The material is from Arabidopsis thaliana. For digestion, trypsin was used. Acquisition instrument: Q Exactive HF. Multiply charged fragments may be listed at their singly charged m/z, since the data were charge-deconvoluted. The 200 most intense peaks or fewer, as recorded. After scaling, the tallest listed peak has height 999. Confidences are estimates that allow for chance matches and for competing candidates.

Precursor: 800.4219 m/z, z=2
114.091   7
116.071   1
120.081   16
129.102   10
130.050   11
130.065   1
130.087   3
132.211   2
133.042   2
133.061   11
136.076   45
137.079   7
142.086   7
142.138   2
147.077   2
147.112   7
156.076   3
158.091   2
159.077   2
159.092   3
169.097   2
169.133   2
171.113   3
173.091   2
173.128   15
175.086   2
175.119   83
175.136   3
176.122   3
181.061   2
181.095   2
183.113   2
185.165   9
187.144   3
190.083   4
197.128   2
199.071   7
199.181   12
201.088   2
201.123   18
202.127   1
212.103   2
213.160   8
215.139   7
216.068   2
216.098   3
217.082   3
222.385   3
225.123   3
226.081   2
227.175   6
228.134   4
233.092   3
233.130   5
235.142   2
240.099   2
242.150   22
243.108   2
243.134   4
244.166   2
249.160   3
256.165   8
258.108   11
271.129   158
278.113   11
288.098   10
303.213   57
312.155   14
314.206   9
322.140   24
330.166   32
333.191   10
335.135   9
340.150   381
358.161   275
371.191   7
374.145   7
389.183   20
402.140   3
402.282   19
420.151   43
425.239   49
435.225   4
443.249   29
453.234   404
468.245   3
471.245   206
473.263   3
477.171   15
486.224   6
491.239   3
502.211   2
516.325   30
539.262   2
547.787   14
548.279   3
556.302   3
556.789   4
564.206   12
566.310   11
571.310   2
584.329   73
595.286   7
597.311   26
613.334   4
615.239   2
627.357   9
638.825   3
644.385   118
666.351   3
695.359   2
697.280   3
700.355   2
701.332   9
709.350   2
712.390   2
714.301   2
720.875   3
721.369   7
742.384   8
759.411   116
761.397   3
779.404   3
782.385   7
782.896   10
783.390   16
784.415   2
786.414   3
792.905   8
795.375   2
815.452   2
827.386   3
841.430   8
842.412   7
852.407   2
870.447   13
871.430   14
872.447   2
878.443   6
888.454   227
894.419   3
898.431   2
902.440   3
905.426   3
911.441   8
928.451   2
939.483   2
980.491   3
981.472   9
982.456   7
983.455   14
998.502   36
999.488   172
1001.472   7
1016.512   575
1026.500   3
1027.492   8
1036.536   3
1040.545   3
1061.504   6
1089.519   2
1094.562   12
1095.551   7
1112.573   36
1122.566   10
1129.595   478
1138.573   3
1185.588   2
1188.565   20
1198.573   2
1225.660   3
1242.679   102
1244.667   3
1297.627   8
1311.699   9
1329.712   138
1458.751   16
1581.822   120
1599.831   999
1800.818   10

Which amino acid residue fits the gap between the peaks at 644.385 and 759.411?
With a residue mass of 115.027, aspartate (D) matches the gap of 115.026.

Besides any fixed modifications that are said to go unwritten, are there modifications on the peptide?
Yes. Present: formylation on the N-terminus.

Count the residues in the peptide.
Its length is 13 residues.

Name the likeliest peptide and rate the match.
[Formyl]-IESLIQEDQNVKR
Posterior probability: 90%

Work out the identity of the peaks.
* 175.119 = y1
* 303.213 = y2
* 402.282 = y3
* 516.325 = y4
* 644.385 = y5
* 759.411 = y6
* 888.454 = y7
* 1016.512 = y8
* 1129.595 = y9
* 1242.679 = y10
* 1329.712 = y11
* 1458.751 = y12
* 142.086 = b1
* 271.129 = b2
* 358.161 = b3
* 471.245 = b4
* 584.329 = b5
* 712.390 = b6
* 841.430 = b7
* 1297.627 = b11
* 158.091 = y1-NH3
* 627.357 = y5-NH3
* 742.384 = y6-NH3
* 870.447 = y7-H2O
* 871.430 = y7-NH3
* 998.502 = y8-H2O
* 999.488 = y8-NH3
* 1112.573 = y9-NH3
* 556.302 = y9-H2O++
* 556.789 = y9-NH3++
* 1225.660 = y10-NH3
* 613.334 = y10-NH3++
* 1311.699 = y11-H2O
* 720.875 = y12-H2O++
* 721.369 = y12-NH3++
* 340.150 = b3-H2O
* 453.234 = b4-H2O
* 695.359 = b6-NH3
* 114.091 = a1
* 243.134 = a2
* 330.166 = a3
* 443.249 = a4
* 1599.831 = p
* 173.128 = int SL-CO
* 183.113 = int SL-H2O
* 199.071 = int ES-H2O
* 199.181 = int LI-CO
* 201.123 = int SL
* 217.082 = int ES
* 227.175 = int LI
* 240.099 = int QE-H2O
* 242.150 = int IQ
* 243.108 = int QN
* 258.108 = int QE
* 314.206 = int SLI
* 371.191 = int IQE
* 176.122 = y1 13C
* 202.127 = int SL 13C